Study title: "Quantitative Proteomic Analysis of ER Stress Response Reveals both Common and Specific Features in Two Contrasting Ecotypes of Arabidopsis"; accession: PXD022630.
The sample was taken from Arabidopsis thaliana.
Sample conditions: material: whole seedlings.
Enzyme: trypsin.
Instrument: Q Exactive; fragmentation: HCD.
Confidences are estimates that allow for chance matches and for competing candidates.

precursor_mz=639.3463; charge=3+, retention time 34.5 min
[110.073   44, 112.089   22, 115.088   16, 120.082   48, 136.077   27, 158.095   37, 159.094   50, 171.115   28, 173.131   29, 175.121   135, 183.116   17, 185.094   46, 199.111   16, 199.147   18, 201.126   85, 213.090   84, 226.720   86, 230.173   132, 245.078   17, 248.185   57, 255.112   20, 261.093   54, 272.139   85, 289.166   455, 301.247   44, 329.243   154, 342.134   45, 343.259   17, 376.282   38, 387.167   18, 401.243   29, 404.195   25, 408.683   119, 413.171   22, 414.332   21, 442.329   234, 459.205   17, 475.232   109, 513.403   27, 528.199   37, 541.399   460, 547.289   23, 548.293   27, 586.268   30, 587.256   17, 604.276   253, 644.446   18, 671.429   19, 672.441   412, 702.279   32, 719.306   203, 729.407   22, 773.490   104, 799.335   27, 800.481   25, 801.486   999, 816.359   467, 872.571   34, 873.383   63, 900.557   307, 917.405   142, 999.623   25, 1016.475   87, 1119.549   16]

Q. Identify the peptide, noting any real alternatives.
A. {"[TMT6plex]-VIVMEVVTPDEADNR": "99%"}

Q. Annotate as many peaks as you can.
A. 112.09 -> immonium R-NH3, 158.10 -> y1-NH3, 171.12 -> int TP-CO, 173.13 -> int VT-CO, 175.12 -> y1, 183.12 -> int VT-H2O, 185.09 -> int PD-CO, 199.11 -> int TP, 199.15 -> int VV, 201.13 -> int VT, 213.09 -> int PD, 230.17 -> cleaved tag, 245.08 -> int DE, 261.09 -> int ME, 272.14 -> y2-NH3, 289.17 -> y2, 301.25 -> a1, 329.24 -> b1, 342.13 -> int PDE, 387.17 -> y3-NH3, 404.20 -> y3, 408.68 -> y7++, 413.17 -> int PDEA, 414.33 -> a2, 442.33 -> b2, 459.21 -> y8++, 475.23 -> y4, 513.40 -> a3, 528.20 -> int PDEAD, 541.40 -> b3, 586.27 -> y5-H2O, 587.26 -> y5-NH3, 604.28 -> y5, 644.45 -> a4, 672.44 -> b4, 702.28 -> y6-NH3, 719.31 -> y6, 773.49 -> a5, 799.34 -> y7-NH3, 801.49 -> b5, 816.36 -> y7, 872.57 -> a6, 900.56 -> b6, 917.41 -> y8, 999.62 -> b7, 1016.48 -> y9

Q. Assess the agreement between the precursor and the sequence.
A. The calculated m/z comes out at 639.3381, for an error of +12.9 ppm.

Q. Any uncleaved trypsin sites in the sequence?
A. It has none.

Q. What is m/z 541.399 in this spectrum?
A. m/z: 541.399 | Ion: b3 | Description: the first 3 residues (VIV), charge 1+

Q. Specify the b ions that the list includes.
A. b1, b2, b3, b4, b5, b6 and b7.